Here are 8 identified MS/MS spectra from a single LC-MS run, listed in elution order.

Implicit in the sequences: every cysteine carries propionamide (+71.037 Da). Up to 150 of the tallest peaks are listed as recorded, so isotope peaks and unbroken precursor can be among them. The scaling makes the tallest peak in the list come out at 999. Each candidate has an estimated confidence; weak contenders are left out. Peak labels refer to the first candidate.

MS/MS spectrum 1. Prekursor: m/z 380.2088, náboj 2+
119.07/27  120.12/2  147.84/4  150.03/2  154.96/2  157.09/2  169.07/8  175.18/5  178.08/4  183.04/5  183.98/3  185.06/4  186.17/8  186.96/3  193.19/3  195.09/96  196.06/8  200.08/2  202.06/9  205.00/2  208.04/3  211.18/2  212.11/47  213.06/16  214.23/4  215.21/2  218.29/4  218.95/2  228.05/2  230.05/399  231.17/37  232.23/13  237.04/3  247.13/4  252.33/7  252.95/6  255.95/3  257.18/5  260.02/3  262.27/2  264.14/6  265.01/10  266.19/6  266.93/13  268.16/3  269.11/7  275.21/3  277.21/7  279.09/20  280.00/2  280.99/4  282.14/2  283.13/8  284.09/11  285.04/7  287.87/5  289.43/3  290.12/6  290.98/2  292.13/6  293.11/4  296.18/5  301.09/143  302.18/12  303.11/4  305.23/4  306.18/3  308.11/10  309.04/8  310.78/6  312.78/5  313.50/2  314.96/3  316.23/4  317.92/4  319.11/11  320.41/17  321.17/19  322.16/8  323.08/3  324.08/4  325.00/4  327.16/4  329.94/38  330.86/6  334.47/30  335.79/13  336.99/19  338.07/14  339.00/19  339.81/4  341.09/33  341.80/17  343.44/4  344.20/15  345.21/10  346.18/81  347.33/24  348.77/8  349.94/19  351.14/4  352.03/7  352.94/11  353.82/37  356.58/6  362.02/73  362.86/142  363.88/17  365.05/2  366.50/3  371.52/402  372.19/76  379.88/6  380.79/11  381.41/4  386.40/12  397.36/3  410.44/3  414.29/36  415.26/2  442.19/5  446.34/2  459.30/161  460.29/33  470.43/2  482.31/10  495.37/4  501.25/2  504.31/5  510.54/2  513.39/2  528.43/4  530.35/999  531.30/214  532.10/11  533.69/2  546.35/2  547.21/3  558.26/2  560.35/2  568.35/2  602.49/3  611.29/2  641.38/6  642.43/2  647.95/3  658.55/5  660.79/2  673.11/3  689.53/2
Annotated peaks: 346.18 [y(3) +NGR]; 459.30 [y(4) +I]; 530.35 [y(5) +A]; 329.94 [y(6)++ +Q]; 230.05 [b(2) +TQ]; 301.09 [b(3) +A]; 414.29 [b(4) +I]; 212.11 [b(2)-H2O]; 371.52 [precursor-H2O++]; 415.26 [b(4) M+1]; 460.29 [y(4) M+1]; 531.30 [y(5) M+1]
Best hit: TQAINGR
Confidence: very strong
Elemental formula: C30H54N12O11
Monoisotopic mass: 758.4035 Da
Mass error: -0.6 ppm
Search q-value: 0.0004
Observed mass: 758.403 Da
Order taken from the database: N5-R7

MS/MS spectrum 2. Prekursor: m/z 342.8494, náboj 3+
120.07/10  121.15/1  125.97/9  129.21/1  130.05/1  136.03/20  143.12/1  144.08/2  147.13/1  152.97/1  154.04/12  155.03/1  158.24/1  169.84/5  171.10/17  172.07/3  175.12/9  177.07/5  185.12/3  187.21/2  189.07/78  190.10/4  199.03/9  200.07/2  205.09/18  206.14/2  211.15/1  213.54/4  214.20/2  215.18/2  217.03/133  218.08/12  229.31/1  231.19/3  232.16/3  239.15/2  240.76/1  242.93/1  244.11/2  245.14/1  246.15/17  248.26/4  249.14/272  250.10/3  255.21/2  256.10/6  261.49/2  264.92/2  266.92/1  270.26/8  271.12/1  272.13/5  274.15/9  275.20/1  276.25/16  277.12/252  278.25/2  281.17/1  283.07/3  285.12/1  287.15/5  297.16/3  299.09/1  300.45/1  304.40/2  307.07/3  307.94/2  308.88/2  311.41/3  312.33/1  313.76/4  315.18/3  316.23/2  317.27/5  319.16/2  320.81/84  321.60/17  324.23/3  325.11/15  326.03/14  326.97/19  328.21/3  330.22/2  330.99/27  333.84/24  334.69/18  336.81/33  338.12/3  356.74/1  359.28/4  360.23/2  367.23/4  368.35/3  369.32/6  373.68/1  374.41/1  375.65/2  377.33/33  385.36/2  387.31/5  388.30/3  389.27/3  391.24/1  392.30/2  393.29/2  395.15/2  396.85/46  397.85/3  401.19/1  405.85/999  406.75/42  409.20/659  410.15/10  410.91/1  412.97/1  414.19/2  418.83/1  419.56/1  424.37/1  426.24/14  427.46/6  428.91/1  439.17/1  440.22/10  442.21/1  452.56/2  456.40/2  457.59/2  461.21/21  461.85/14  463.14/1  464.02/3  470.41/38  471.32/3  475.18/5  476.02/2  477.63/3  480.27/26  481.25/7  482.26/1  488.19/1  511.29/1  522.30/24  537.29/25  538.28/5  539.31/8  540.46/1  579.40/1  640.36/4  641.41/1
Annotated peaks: 377.33 [y(7)++]; 405.85 [y(8)++ +G]; 217.03 [b(2) +SE]; 409.20 [y(4)-NH3]; 522.30 [y(5)-NH3]; 396.85 [y(8)-H2O++]; 461.21 [y(9)-H2O++]; 189.07 [a(2)]; 320.81 [y(6)++ or b(7)-H2O++]; 410.15 [y(4)-NH3 M+1]
Best hit: SEGLTLGHGR
Confidence: very strong
Elemental formula: C42H71N15O15
Monoisotopic mass: 1025.5254 Da
Mass error: +0.9 ppm
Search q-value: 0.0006
Observed mass: 1025.526 Da
Order taken from the database: S1-E2, L4-R10

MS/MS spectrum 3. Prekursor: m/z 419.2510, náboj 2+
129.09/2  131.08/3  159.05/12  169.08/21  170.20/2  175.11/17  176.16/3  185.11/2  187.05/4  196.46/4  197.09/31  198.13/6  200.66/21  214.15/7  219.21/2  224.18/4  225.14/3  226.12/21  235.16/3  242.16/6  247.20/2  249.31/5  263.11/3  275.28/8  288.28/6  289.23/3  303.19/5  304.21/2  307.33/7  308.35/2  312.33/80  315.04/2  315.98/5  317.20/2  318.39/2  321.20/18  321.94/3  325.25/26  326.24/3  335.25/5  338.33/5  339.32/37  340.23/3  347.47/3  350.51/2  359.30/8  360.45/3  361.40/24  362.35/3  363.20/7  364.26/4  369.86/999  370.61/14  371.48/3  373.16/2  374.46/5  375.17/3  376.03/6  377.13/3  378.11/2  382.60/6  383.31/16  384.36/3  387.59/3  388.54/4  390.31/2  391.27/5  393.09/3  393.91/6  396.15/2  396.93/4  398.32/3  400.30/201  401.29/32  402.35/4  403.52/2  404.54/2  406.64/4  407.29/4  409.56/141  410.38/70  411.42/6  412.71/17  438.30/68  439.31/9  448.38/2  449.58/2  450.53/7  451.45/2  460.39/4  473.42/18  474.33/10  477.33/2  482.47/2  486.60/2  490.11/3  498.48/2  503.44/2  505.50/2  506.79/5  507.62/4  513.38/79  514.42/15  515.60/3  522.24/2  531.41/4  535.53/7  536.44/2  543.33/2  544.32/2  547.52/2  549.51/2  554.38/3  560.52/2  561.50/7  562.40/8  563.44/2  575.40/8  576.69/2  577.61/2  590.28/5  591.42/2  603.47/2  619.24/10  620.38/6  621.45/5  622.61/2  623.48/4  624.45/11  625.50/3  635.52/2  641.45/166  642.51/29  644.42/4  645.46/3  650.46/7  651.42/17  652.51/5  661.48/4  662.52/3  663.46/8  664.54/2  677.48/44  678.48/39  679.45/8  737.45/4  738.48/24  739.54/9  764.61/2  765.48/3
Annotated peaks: 400.30 [y(3) +PQR]; 513.38 [y(4) +I]; 641.45 [y(5) +Q]; 738.48 [y(6) +P]; 369.86 [y(6)++]; 197.09 [b(2) +VP]; 325.25 [b(3) +Q]; 438.30 [b(4) +I]; 169.08 [a(2)]; 401.29 [y(3) M+1]; 439.31 [b(4) M+1]; 514.42 [y(4) M+1]; 642.51 [y(5) M+1]; 739.54 [y(6) M+1]
Best hit: VPQIPQR
Confidence: very strong
Elemental formula: C37H64N12O10
Monoisotopic mass: 836.4868 Da
Mass error: +0.7 ppm
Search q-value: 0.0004
Observed mass: 836.487 Da
Order taken from the database: P5-R7

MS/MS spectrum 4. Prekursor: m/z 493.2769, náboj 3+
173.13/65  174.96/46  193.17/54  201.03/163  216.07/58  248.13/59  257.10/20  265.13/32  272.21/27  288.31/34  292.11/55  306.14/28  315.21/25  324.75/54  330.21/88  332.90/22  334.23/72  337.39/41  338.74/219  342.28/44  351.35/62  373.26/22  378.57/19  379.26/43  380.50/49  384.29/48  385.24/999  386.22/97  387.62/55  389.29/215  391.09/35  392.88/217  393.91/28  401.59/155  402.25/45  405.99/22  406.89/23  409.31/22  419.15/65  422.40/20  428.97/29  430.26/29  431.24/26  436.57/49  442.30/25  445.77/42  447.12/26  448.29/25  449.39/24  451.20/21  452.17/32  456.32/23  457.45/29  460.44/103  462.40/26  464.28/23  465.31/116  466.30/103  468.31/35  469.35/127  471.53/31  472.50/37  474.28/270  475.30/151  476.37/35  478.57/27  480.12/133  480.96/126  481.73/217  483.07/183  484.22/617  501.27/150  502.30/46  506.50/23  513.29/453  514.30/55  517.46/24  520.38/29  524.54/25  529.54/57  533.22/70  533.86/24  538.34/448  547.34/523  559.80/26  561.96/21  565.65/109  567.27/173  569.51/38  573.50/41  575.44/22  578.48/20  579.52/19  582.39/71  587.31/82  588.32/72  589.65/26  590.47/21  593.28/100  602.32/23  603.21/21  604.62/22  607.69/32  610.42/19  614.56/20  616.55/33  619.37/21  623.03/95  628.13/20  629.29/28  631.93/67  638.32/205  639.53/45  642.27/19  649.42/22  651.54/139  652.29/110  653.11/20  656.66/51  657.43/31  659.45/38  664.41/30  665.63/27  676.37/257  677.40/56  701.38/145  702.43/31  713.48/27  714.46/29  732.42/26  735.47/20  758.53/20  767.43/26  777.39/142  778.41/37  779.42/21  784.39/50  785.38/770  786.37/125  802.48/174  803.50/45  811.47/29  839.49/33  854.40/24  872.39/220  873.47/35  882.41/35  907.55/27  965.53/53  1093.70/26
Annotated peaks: 385.24 [y(3) +PIR]; 513.29 [y(4) +Q]; 676.37 [y(5) +Y]; 338.74 [y(5)++]; 777.39 [y(6) +T]; 389.29 [y(6)++]; 216.07 [b(2) +SK]; 315.21 [b(3) +V]; 501.27 [b(4) +W]; 701.38 [b(6) +SL]; 802.48 [b(7) +T]; 401.59 [b(7)++]; 965.53 [b(8) +Y]; 547.34 [b(9)++ +Q]; 652.29 [b(11)++ +PI]; 623.03 [y(10)-H2O++]; 484.22 [b(4)-NH3]; 392.88 [b(7)-H2O++]; 474.28 [b(8)-H2O++]; 538.34 [b(9)-H2O++]; 587.31 [b(10)-NH3++ or b(10)-H2O++]; 386.22 [y(3) M+1]; 502.30 [b(4) M+1]; 514.30 [y(4) M+1]; 677.40 [y(5) M+1]; 702.43 [b(6) M+1]; 778.41 [y(6) M+1]; 803.50 [b(7) M+1]
Best hit: SKVWSLTYQPIR
Confidence: very strong
Elemental formula: C69H108N18O18
Monoisotopic mass: 1476.8089 Da
Mass error: -0.0 ppm
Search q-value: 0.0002
Observed mass: 1476.809 Da
Order taken from the database: S1-K2, S5-L6, P10-I11

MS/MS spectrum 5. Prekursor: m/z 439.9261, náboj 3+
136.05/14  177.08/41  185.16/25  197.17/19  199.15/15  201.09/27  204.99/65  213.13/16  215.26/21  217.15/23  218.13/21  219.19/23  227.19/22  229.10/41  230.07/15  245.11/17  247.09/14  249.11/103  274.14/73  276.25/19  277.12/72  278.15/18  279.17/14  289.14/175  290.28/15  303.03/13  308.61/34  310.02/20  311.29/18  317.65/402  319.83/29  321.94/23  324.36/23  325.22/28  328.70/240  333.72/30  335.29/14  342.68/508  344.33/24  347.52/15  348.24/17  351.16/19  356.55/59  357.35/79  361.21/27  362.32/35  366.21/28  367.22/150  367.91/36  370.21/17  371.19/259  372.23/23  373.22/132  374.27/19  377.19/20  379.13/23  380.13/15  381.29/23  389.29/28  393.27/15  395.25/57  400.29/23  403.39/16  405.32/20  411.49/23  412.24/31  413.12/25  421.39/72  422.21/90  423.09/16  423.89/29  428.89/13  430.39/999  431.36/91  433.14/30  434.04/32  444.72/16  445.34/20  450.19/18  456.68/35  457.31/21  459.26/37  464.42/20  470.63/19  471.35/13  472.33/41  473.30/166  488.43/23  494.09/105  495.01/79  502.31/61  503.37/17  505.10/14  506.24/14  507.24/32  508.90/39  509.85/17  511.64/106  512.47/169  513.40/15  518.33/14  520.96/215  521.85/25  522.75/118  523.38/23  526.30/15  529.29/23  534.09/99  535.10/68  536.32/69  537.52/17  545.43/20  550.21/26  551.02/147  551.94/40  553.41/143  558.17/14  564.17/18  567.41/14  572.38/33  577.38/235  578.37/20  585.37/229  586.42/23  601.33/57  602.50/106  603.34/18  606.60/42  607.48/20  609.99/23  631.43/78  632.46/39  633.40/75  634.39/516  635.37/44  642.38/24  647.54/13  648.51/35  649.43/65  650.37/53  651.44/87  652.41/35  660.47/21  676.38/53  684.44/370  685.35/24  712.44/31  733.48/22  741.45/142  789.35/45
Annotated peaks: 274.14 [y(2) +VR]; 373.22 [y(3) +V]; 430.39 [y(4) +G]; 577.38 [y(5) +F]; 289.14 [y(5)++]; 634.39 [y(6) +G]; 317.65 [y(6)++]; 733.48 [y(7) +V]; 367.22 [y(7)++]; 472.33 [b(4)]; 585.37 [b(5) +L]; 684.44 [b(6) +V]; 342.68 [b(6)++]; 741.45 [b(7) +G]; 371.19 [b(7)++]; 473.30 [b(9)++ +FG]; 522.75 [b(10)++ +V]; 374.27 [y(3) M+1]; 431.36 [y(4) M+1]; 578.37 [y(5) M+1]; 586.42 [b(5) M+1]; 635.37 [y(6) M+1]; 685.35 [b(6) M+1]
Best hit: SRVELVGFGVVR
Confidence: very strong
Elemental formula: C59H100N18O16
Monoisotopic mass: 1316.7565 Da
Mass error: +0.0 ppm
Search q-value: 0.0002
Observed mass: 1316.756 Da
Order taken from the database: S1-E4, V11-R12

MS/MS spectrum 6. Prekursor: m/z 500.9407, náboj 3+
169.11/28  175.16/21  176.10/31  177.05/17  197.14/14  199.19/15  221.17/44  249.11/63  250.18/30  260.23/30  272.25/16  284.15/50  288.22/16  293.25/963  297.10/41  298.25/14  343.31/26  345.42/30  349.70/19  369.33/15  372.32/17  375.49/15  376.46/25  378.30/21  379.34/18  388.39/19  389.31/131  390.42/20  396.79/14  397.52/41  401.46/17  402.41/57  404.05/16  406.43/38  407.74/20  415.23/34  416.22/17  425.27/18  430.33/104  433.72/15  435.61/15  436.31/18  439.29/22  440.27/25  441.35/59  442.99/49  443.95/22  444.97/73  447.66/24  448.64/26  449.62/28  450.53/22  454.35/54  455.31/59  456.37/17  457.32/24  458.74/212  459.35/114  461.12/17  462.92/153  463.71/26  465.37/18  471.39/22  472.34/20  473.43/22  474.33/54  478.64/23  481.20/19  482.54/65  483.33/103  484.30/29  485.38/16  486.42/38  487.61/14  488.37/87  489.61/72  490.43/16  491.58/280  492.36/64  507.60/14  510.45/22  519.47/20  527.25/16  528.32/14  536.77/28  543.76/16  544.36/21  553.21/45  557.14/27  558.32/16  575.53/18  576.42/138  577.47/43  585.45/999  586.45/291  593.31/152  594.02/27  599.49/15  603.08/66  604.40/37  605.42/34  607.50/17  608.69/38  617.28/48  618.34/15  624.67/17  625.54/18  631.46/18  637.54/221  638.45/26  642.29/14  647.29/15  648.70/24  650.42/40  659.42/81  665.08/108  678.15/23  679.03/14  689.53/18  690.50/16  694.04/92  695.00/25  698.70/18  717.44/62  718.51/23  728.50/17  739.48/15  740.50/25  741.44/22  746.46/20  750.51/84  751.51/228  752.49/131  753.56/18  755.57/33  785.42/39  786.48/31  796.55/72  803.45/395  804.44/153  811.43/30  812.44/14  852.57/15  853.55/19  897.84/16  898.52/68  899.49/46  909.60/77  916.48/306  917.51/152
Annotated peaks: 175.16 [y(1) +R]; 389.31 [y(3) +TI]; 488.37 [y(4) +V]; 585.45 [y(5) +P]; 293.25 [y(5)++]; 755.57 [y(7) +GL]; 665.08 [y(12)++]; 415.23 [b(4)]; 617.28 [b(6) +AM]; 803.45 [b(8) +EG]; 916.48 [b(9) +L]; 458.74 [b(9)++]; 390.42 [y(3) M+1]; 586.45 [y(5) M+1]; 618.34 [b(6) M+1]; 804.44 [b(8) M+1]; 917.51 [b(9) M+1]
Best hit: ATLEAMEGLPVTIR
Confidence: very strong
Elemental formula: C65H113N17O21S
Monoisotopic mass: 1499.8018 Da
Mass error: -1.0 ppm
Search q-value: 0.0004
Observed mass: 1499.800 Da
Order taken from the database: A1-T2, L3-E4, A5-M6, T12-I13

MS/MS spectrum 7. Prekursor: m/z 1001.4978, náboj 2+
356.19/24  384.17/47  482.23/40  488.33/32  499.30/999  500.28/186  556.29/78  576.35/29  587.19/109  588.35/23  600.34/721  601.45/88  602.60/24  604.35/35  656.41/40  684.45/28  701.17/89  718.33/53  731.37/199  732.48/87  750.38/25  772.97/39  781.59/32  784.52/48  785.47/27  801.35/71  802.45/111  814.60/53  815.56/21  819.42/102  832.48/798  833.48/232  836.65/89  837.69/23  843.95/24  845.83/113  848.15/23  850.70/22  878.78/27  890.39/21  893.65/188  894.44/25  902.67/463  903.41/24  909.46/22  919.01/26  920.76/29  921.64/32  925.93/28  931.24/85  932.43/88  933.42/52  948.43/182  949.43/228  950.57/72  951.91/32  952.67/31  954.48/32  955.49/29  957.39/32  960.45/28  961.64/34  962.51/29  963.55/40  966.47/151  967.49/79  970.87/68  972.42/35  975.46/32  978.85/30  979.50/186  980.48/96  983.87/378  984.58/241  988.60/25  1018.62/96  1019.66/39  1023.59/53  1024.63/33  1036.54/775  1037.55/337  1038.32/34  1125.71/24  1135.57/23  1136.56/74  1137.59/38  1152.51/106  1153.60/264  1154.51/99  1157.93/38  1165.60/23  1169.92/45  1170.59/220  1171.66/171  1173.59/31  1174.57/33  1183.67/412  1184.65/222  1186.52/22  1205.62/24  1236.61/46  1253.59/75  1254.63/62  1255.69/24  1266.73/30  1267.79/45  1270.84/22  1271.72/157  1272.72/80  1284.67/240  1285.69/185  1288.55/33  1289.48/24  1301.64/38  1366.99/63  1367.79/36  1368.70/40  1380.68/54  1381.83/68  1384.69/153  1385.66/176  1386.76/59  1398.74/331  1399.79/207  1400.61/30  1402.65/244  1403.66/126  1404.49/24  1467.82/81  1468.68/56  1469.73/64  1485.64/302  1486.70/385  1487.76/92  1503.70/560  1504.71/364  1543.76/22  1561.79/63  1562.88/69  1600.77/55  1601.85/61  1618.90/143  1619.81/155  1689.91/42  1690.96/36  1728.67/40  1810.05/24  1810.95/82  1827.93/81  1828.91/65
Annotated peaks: 499.30 [y(4)]; 600.34 [y(5) +T]; 731.37 [y(6) +M]; 832.48 [y(7) +T]; 979.50 [y(8) +F]; 1036.54 [y(9) +G]; 1183.67 [y(10) +F]; 1284.67 [y(11) +T]; 1398.74 [y(12) +N]; 1561.79 [y(13) +Y]; 1618.90 [y(14) +G]; 1689.91 [y(15) +A]; 902.67 [y(16)++ +N]; 604.35 [b(6)]; 718.33 [b(7) +N]; 819.42 [b(8) +T]; 966.47 [b(9) +F]; 1023.59 [b(10) +G]; 1170.59 [b(11) +F]; 1271.72 [b(12) +T]; 1402.65 [b(13) +M]; 1503.70 [b(14) +T]; 1827.93 [b(17) +PQV]; 1018.62 [y(9)-H2O]; 1165.60 [y(10)-H2O]; 1266.73 [y(11)-H2O]; 1380.68 [y(12)-H2O]; 1543.76 [y(13)-H2O]; 1601.85 [y(14)-NH3]; 836.65 [y(15)-H2O++]; 893.65 [y(16)-H2O++]; 587.19 [b(6)-NH3]; 802.45 [b(8)-NH3]; 948.43 [b(9)-H2O]; 949.43 [b(9)-NH3]; 1152.51 [b(11)-H2O]; 1153.60 [b(11)-NH3]; 1253.59 [b(12)-H2O]; 1384.69 [b(13)-H2O]; 1385.66 [b(13)-NH3]; 1485.64 [b(14)-H2O]; 1486.70 [b(14)-NH3]; 1810.95 [b(17)-NH3]; 356.19 [a(4)]; 576.35 [a(6)]; 500.28 [y(4) M+1]; 588.35 [b(6)-NH3 M+1]; 601.45 [y(5) M+1]; 732.48 [y(6) M+1]; 833.48 [y(7) M+1]; 950.57 [b(9)-NH3 M+1]; 967.49 [b(9) M+1]; 980.48 [y(8) M+1]; 1019.66 [y(9)-H2O M+1]; 1024.63 [b(10) M+1]; 1037.55 [y(9) M+1]; 1154.51 [b(11)-NH3 M+1]; 1171.66 [b(11) M+1]; 1184.65 [y(10) M+1]; 1272.72 [b(12) M+1]; 1285.69 [y(11) M+1]; 1386.76 [b(13)-NH3 M+1]; 1399.79 [y(12) M+1]; 1403.66 [b(13) M+1]; 1487.76 [b(14)-NH3 M+1]; 1504.71 [b(14) M+1]; 1562.88 [y(13) M+1]; 1619.81 [y(14) M+1]; 1690.96 [y(15) M+1]; 1828.91 [b(17) M+1]
Best hit: VVNAGYNTFGFTMTPQVR
Confidence: very strong
Elemental formula: C90H136N24O26S
Monoisotopic mass: 2000.9778 Da
Mass error: +1.6 ppm
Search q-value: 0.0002
Observed mass: 2000.981 Da
Order taken from the database: P15-V17

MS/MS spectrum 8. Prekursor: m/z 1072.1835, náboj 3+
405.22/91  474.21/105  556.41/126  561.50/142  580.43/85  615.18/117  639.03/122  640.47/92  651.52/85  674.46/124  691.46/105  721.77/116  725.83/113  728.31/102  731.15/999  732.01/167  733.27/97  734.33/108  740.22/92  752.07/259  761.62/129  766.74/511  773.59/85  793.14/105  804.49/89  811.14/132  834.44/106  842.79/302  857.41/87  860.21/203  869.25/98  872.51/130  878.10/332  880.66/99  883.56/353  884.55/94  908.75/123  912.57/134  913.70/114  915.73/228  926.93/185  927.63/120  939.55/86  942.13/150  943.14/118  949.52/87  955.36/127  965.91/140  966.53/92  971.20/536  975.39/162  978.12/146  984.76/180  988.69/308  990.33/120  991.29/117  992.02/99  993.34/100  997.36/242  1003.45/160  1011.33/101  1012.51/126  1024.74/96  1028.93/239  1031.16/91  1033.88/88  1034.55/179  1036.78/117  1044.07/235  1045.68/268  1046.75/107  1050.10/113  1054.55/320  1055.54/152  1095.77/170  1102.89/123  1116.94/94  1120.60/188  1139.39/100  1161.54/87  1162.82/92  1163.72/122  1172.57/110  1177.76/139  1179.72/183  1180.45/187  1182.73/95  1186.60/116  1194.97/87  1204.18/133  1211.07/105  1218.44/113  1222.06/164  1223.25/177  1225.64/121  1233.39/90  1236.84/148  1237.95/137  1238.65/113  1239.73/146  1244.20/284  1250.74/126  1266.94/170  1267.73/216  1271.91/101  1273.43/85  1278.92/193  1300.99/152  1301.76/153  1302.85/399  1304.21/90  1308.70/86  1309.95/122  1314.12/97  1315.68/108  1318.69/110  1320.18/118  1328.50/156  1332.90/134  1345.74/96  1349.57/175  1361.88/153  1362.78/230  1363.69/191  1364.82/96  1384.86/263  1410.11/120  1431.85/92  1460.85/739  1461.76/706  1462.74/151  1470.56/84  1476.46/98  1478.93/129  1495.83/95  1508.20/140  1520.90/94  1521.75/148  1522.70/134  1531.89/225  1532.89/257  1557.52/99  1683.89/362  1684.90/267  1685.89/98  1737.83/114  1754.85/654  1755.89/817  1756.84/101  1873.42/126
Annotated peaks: 474.21 [y(5)]; 561.50 [y(6) +S]; 674.46 [y(7) +L]; 773.59 [y(8) +V]; 1161.54 [y(11) +QME]; 1460.85 [y(14) +PSD]; 731.15 [y(14)++]; 1531.89 [y(15) +A]; 766.74 [y(15)++]; 1300.99 [y(25)++]; 872.51 [b(10)]; 1362.78 [b(14)]; 1520.90 [b(16) +TG]; 1683.89 [b(17) +Y]; 842.79 [b(17)++]; 1754.85 [b(18) +A]; 878.10 [b(18)++]; 926.93 [y(18)++ or b(19)++]; 1345.74 [b(14)-NH3 or y(13)-H2O]; 1461.76 [y(14) M+1]; 1532.89 [y(15) M+1]; 1684.90 [b(17) M+1]; 1755.89 [b(18) M+1]
Best hit: AVAGMGQEGALTYLTGYAPSDQMEVLSGAAQK
Confidence: strong
Elemental formula: C138H220N36O48S2
Monoisotopic mass: 3213.5322 Da
Mass error: -1.1 ppm
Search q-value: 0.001
Observed mass: 3213.529 Da
Order taken from the database: A1-Q7, E8-A10, L11-L14, T15-G16, P19-D21, Q22-E24, G28-K32

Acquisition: Conditions of this sample: run type: fraction series; organism: Methanosaeta and Candidatus Velamenicoccus archaeovorus (enrichment culture); material: cells; medium: methanogenic medium with limonene as carbon source; extract: 10 000 S pellet (10kS cells); fraction: gel slice 04. Cleaved with trypsin. The instrument was LTQ Orbitrap Velos, and the fragmentation method was CID. Low-resolution MS/MS; allow 0.5 m/z on fragment masses.